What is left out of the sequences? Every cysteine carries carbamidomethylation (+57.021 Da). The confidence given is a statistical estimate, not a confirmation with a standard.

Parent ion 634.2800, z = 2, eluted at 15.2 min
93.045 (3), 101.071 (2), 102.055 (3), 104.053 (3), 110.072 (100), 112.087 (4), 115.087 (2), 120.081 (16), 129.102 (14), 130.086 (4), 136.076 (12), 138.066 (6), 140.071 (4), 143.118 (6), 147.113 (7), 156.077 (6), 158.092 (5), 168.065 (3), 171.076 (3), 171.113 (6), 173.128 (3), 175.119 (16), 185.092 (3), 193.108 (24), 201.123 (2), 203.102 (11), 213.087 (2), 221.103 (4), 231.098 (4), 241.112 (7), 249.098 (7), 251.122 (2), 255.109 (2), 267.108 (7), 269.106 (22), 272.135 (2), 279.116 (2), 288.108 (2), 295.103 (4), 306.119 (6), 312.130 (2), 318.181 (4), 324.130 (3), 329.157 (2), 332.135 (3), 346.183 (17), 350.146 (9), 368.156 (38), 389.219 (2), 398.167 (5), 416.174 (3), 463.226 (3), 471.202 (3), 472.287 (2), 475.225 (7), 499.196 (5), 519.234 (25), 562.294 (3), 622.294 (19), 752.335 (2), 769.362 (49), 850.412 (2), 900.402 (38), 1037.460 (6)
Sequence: TEHMFFEGNR
Certainty: confident
Elemental formula: C55H78N16O17S; Calculated monoisotopic mass: 1266.5452 Da; Backbone bonds with an ion: 7 of 9; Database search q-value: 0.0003
Labelled peaks: 110.072 is Imm-H, 769.362 is y6, 900.402 is y7, 368.156 is b3, 519.234 is y8^2, 269.106 is int(HM), 622.294 is y5, 346.183 is y3, 175.119 is y1, 120.081 is Imm-F, 203.102 is a2, 350.146 is b3-H2O, 267.108 is int(EH), 241.112 is int(HM-CO), 249.098 is int(EH-H2O), 475.225 is y4, 1037.460 is y8, 499.196 is b4, 158.092 is y1-NH3, 112.087 is Imm-R-NH3, 231.098 is b2, 102.055 is Imm-E, 416.174 is int(HMF), 471.202 is a4, 104.053 is Imm-M, 752.335 is y6-NH3, 213.087 is b2-H2O, 329.157 is y3-NH3, 251.122 is int(MF-CO), 279.116 is int(MF), 272.135 is y2-NH3

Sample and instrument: Digestion enzyme: trypsin. Instrument and fragmentation method: Q Exactive, HCD.